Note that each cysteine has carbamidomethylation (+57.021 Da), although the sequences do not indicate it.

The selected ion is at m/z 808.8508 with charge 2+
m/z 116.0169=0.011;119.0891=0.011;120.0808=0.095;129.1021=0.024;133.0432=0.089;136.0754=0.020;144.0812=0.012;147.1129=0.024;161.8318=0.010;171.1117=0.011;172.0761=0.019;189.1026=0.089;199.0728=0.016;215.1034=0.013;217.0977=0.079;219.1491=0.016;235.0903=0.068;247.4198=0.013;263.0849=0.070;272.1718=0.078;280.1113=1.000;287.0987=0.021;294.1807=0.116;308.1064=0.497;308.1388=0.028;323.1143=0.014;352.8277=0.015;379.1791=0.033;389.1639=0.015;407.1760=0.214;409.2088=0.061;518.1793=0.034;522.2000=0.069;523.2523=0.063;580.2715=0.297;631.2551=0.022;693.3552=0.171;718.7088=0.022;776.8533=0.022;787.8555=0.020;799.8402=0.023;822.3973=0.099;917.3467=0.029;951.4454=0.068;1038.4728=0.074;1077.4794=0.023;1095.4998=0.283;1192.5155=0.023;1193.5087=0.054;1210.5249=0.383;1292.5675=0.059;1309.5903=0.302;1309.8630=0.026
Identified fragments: a2 280.1113; b2 308.1064; y11 1210.5249; y12 1309.5903; y5 580.2715; y10 1095.4998; b3 407.1760; y6 693.3552; y2 294.1807; y7 822.3973; F immonium 120.0808; a1 133.0432; y9 1038.4728; b4 522.2000; y8 951.4454; y4 523.2523; y3 409.2088; y12-NH3 1292.5675; y11-NH3 1193.5087; a3 379.1791; y1-H2O 129.1021; y1 147.1129; y10-H2O 1077.4794; y11-H2O 1192.5155; precursor-H2O 2+ 799.8402; internal GND 287.0987; b3-H2O 389.1639; internal VD 215.1034; internal IG 171.1117
Sequence: CFVDGSEEIGNDFK
Certainty: high
Competing matches: nothing close
Chemical formula: C69H101N17O26S | Calculated mass: 1615.6824 Da | Precursor mass error: +2.8 ppm | Taxon: Mus musculus

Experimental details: The specimen is from Mus musculus. Sample conditions: strain: LLCsr; tumor type: lung cancer; extract: membrane-enriched fraction. The digest was prepared with trypsin. Instrument = Q Exactive; fragmentation = HCD.